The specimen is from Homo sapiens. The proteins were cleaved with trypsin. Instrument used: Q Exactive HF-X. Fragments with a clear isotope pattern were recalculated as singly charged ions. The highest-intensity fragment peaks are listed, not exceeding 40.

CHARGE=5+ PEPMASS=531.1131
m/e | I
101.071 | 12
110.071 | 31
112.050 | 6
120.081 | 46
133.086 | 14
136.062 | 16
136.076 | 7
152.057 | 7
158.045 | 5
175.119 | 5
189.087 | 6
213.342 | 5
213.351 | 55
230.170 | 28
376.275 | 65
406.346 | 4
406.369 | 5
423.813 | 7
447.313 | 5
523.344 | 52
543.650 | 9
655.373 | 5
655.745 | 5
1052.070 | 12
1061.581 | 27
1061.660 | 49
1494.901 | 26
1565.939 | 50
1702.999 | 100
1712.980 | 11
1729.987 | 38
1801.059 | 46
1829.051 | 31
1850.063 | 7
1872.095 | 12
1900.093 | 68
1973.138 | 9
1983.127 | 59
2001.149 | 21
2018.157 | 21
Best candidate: SELSDK[TMT6plex]K[TMT6plex]RPETVATQFK[TMT6plex] [more likely than not, 75%]
Precursor neutral mass: 2650.529 Da
Peaks accounted for:
Imm-Q 101.071
Imm-F 120.081
a2 189.087
intact tag 230.170
y1 376.275
y2 523.344
b10+++ 543.650
b11 1729.987
a12 1801.059
b12 1829.051
a13 1872.095
b13 1900.093
a14 1973.138
b14-H2O 1983.127
b14 2001.149